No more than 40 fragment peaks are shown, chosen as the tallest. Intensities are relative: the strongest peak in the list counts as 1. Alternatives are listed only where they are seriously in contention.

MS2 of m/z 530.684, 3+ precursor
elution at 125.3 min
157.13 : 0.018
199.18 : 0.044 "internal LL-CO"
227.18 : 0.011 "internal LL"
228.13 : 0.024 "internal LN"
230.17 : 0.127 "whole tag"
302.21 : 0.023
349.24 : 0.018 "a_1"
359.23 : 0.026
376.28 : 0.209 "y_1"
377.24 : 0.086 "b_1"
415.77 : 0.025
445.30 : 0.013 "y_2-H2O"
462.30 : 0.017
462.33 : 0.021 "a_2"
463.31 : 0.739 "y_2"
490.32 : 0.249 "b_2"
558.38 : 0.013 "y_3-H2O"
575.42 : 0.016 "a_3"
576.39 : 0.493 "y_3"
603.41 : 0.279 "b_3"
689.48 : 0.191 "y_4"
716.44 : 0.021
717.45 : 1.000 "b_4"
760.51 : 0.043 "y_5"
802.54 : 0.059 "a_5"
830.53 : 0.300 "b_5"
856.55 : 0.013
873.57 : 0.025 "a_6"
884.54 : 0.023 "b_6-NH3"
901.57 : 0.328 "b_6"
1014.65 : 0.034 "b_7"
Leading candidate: [TMT6plex]-FLLNLAIISK[TMT6plex] (near certain)
PTMs: a TMT 6/10/11-plex tag on the N-terminus and a TMT 6/10/11-plex tag on K10
Calculated monoisotopic mass: 1589.0322 Da
Intensity explained: 97%
Bonds covered: 9 of 9
Species: Mus musculus

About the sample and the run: Sampled organism(s): Mus musculus. Sample conditions: material: jejunal tissue. The proteins underwent trypsin digestion. Run on Orbitrap Fusion Lumos, fragmented with HCD.